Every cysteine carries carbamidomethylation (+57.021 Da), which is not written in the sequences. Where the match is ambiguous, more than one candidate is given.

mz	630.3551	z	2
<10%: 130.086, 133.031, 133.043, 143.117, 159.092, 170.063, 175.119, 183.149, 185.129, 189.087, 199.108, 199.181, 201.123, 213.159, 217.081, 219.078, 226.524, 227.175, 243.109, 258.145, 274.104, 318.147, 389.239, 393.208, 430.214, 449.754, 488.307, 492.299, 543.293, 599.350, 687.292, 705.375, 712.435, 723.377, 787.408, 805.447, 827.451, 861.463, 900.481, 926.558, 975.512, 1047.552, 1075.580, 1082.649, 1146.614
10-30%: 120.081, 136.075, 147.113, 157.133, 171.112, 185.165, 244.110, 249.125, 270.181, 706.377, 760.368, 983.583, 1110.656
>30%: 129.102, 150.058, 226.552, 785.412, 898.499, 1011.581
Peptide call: IADSRIELLVM, confident, 99%
Calculated monoisotopic mass: 1258.6955 Da
Bonds covered: 7 of 10
Taxon: Fervidobacterium pennivorans
Neutral mass: 1258.696 Da
Ions assigned:
ion	m/z
b9	1011.581
b8	898.499
y1	150.058
b7	785.412
a9	983.583
y2	249.125
b10	1110.656
a2	157.133
b7²⁺	393.208
int. ADS	274.104
b2	185.129
b5	543.293
a10	1082.649
y9	1075.580
y10	1146.614
b8²⁺	449.754

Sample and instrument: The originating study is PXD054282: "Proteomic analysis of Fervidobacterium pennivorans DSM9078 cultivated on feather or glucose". Source species: Fervidobacterium pennivorans DSM 9078. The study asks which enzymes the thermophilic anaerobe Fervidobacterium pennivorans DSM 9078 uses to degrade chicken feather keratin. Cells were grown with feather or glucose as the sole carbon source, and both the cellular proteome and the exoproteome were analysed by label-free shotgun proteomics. Recorded for this sample: strain: DSM 9078; genome: CP003260. The digest was prepared with trypsin. Run on Orbitrap Exploris 480.